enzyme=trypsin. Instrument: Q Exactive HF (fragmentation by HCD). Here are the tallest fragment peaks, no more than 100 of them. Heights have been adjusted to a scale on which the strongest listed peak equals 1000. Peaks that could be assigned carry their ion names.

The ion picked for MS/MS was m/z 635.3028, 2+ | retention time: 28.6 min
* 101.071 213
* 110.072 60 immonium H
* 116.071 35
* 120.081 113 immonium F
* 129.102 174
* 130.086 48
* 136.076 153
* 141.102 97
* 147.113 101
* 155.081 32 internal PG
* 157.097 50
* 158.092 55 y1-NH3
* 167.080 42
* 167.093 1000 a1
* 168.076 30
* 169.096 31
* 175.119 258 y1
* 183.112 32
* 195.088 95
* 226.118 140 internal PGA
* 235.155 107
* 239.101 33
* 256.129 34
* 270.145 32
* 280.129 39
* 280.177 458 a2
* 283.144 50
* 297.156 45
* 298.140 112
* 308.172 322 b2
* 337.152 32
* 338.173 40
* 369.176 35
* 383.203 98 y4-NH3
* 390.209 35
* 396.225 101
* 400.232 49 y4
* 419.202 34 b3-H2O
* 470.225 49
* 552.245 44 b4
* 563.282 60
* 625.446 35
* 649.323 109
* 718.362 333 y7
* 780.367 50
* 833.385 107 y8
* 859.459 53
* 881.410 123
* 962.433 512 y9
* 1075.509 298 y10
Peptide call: H[+57.0215]IEDGFNPGAR
Chance of being right: 55%
Other possibilities: [+57.0215]-HIEDGFNPGAR, 35%
The peaks do not settle the modification site.